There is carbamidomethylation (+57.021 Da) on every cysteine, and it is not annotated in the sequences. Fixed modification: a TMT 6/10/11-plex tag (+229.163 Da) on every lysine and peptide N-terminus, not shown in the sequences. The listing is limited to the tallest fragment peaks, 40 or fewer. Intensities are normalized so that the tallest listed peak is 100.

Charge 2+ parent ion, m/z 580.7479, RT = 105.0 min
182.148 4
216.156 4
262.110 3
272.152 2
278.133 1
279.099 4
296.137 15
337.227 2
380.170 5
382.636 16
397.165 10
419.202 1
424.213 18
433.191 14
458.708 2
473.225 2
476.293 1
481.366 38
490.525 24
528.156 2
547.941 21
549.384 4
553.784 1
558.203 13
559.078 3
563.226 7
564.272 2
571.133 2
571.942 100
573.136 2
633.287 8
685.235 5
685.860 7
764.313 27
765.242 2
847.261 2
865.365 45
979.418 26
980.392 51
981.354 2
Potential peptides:
  ENCMTNY (confident, 98%)
Mods: only the fixed ones | Formula: C44[13C]4H74N11[15N]O17S2 | Share of listed intensity explained: 24% | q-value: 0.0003 | Protein: Sulfotransferase 1A1 (Sult1a1, P17988) | Organism: Rattus norvegicus | Peptide ends: one end was not made by the enzyme | Residues whose order the peaks leave open: E1-C3
Ions assigned: 865.365 = b5 | 764.313 = b4 | 979.418 = b6 | 397.165 = y3 | 633.287 = b3 | 279.099 = y2-NH3

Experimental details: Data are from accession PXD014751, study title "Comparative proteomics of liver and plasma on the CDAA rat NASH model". The sample derives from Rattus norvegicus. Sample conditions: strain: Han Wistar (RjHan:WI); time: 12 weeks on diet; diet: CDAA and CSAA animals mixed in one TMT plex. Proteolysis was carried out with trypsin. Acquired on Orbitrap Fusion Lumos with CID.